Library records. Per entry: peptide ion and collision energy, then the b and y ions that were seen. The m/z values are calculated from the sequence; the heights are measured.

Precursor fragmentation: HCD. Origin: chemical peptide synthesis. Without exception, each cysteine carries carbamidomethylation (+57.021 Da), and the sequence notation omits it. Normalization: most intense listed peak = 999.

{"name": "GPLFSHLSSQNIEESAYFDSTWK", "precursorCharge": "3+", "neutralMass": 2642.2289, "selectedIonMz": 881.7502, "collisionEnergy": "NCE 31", "mass": [147.1128, 155.0815, 268.1656, 333.1921, 434.2398, 521.2719, 527.7695, 584.7909, 636.2988, 641.3329, 752.4090, 783.3672, 839.4410, 859.3889, 926.4730, 946.4209, 946.4305, 1002.9629, 1017.4677, 1054.5316, 1104.4996, 1105.5055, 1168.5746, 1233.5422, 1281.6586, 1362.5848], "height": [653, 379, 271, 277, 137, 590, 136, 353, 358, 192, 263, 769, 193, 119, 188, 999, 999, 159, 636, 410, 851, 355, 445, 588, 195, 635], "ion": ["y1", "b2", "b3", "y2", "y3", "y4", "b10^2", "b11^2", "y5", "b12^2", "b7", "y6", "b8", "y14^2", "b9", "y16^2", "y7", "y17^2", "y8", "b10", "y9", "b20^2", "b11", "y10", "b12", "y11"]}

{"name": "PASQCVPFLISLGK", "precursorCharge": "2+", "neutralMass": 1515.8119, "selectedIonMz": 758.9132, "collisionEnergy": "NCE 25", "mass": [147.1128, 169.0972, 204.1343, 256.1292, 317.2183, 384.1878, 404.2504, 437.7735, 487.3077, 517.3344, 544.2184, 643.2868, 674.8683, 874.5397, 973.6081, 1133.6387, 1348.7294], "height": [95, 111, 84, 80, 33, 113, 210, 244, 37, 93, 69, 122, 42, 999, 243, 256, 83], "ion": ["y1", "b2", "y2", "b3", "y3", "b4", "y4", "y8^2", "y9^2", "y5", "b5", "b6", "y12^2", "y8", "y9", "y10", "y12"]}

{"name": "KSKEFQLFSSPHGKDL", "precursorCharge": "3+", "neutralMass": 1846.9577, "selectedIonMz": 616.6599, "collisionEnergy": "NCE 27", "mass": [132.1019, 216.1343, 247.1288, 285.1557, 333.6821, 344.2292, 374.7030, 377.1981, 420.7141, 431.2451, 432.2453, 473.2718, 494.2484, 504.7793, 548.2953, 569.3042, 591.8113, 620.3402, 666.3569, 688.3539, 708.8671, 737.3779, 748.3988, 752.8752, 753.3890, 801.4254, 816.9227, 840.4210, 858.9388, 860.4387, 987.4894, 1008.5513, 1100.5735, 1182.6154], "height": [428, 201, 216, 132, 393, 66, 81, 200, 179, 363, 436, 69, 323, 209, 58, 318, 119, 149, 755, 67, 178, 141, 211, 84, 384, 183, 226, 999, 139, 532, 744, 88, 210, 66], "ion": ["y1", "b2", "y2", "y5^2", "y6^2", "b3", "b6^2", "y7^2", "y8^2", "b7^2", "y4", "b4", "y9^2", "b8^2", "b9^2", "y5", "b10^2", "b5", "y6", "y12^2", "b12^2", "b13^2", "b6", "y13^2", "y7", "b14^2", "y14^2", "y8", "b15^2", "y15^2", "y9", "b8", "y10", "b10"]}

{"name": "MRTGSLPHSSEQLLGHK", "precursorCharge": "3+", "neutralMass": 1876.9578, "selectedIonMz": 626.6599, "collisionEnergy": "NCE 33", "mass": [147.1128, 284.1717, 288.1489, 341.1932, 372.1971, 440.7265, 454.2773, 484.2426, 527.7585, 533.2501, 567.3613, 592.2798, 616.8228, 646.3341, 656.3091, 712.8512, 743.3868, 880.4458, 911.4945, 998.5266], "height": [396, 135, 41, 147, 72, 280, 58, 135, 46, 63, 47, 67, 45, 999, 459, 164, 79, 53, 211, 401], "ion": ["y1", "y2", "b2", "y3", "b7^2", "b8^2", "y4", "b9^2", "b10^2", "b5", "y5", "b11^2", "y11^2", "b6", "b12^2", "b13^2", "b7", "b8", "y8", "y9"]}

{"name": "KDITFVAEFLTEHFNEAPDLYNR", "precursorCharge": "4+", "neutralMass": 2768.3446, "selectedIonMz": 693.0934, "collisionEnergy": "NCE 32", "mass": [175.1190, 244.1292, 289.1619, 352.7025, 357.2133, 388.2211, 389.1981, 424.7167, 452.2252, 452.7424, 458.2609, 459.2178, 526.2766, 565.3093, 605.3293, 641.3159, 680.3362, 688.3231, 697.3458, 704.3978, 766.3932, 775.4349, 777.3890, 803.3682, 839.9274, 848.4261, 859.9103, 896.9489, 904.4775, 933.4445, 961.4702, 977.4687, 996.9887, 997.9658, 1033.4844, 1051.5459, 1091.5116, 1238.5801, 1375.6389], "height": [88, 55, 60, 27, 66, 30, 758, 26, 189, 38, 43, 15, 14, 375, 247, 24, 294, 89, 12, 234, 68, 173, 999, 99, 47, 84, 96, 119, 184, 113, 232, 22, 71, 63, 44, 84, 38, 29, 15], "ion": ["y1", "b2", "y2", "b6^2", "b3", "b7^2", "y6^2", "y7^2", "y3", "b8^2", "b4", "y11^3", "b9^2", "y4", "b5", "b16^3", "y5", "y11^2", "b18^3", "b6", "b13^2", "b7", "y6", "y13^2", "b14^2", "y7", "y14^2", "b15^2", "b8", "y15^2", "b16^2", "y8", "b17^2", "y16^2", "y17^2", "b9", "y9", "y10", "y11"]}

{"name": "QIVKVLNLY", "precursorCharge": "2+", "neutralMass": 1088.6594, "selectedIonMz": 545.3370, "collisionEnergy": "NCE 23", "mass": [182.0812, 242.1499, 295.1652, 341.2183, 375.2314, 398.2580, 409.2082, 424.7657, 454.8000, 469.3133, 481.3077, 522.2922, 568.3817, 621.3607, 681.4658, 749.4556, 795.5087, 848.5240, 908.5928, 961.6081], "height": [999, 256, 417, 64, 8, 61, 195, 28, 357, 7, 7, 74, 172, 46, 99, 200, 228, 600, 250, 28], "ion": ["y1", "b2", "y2", "b3", "y6^2", "b7^2", "y3", "y7^2", "b8^2", "b4", "y8^2", "y4", "b5", "y5", "b6", "y6", "b7", "y7", "b8", "y8"]}

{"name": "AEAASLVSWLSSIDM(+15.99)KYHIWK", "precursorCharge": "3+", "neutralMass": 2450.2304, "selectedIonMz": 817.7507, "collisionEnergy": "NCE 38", "mass": [147.1128, 201.0870, 272.1241, 333.1921, 343.1612, 446.2762, 543.2773, 583.3351, 625.3235, 712.3556, 746.3984, 861.9373, 874.4934, 1021.5288, 1136.5558, 1336.6719, 1423.7039, 1536.7880], "height": [80, 999, 506, 328, 44, 68, 27, 146, 23, 44, 76, 37, 58, 59, 56, 41, 61, 36], "ion": ["y1", "b2", "b3", "y2", "b4", "y3", "b6", "y4", "y9^2", "y11^2", "y5", "y13^2", "y6", "y7", "y8", "y10", "y11", "y12"]}

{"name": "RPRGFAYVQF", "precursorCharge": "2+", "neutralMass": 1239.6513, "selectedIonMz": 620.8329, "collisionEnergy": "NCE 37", "mass": [166.0863, 254.1611, 294.1448, 343.1983, 424.7299, 474.2641, 538.2934, 685.3893, 848.4526, 947.5210, 1084.5575], "height": [999, 93, 194, 152, 646, 485, 413, 74, 335, 216, 182], "ion": ["y1", "b2", "y2", "b6^2", "b7^2", "b8^2", "b9^2", "b6", "b7", "b8", "y9"]}

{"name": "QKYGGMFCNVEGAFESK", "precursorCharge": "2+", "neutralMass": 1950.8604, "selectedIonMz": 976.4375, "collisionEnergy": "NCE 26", "mass": [147.1128, 234.1448, 257.1608, 363.1874, 420.2242, 477.2456, 510.2558, 534.2671, 581.2930, 638.3144, 665.3076, 767.3570, 795.3474, 812.3760, 848.3607, 859.8687, 866.4254, 903.3847, 912.4082, 972.4066, 980.4683, 1140.4990, 1185.5179, 1287.5674, 1314.5605, 1418.6079, 1442.6191, 1475.6294, 1532.6509, 1695.7141], "height": [192, 997, 300, 437, 810, 58, 736, 49, 175, 999, 193, 839, 254, 144, 277, 201, 203, 231, 608, 49, 394, 581, 172, 686, 209, 160, 181, 284, 559, 387], "ion": ["y1", "y2", "b2", "y3", "b3", "b4", "y4", "b5", "y5", "y6", "b6", "y7", "b14^2", "b7", "y15^2", "b15^2", "y8", "b16^2", "y16^2", "b8", "y9", "y10", "b10", "y11", "b11", "y12", "b13", "y13", "y14", "y15"]}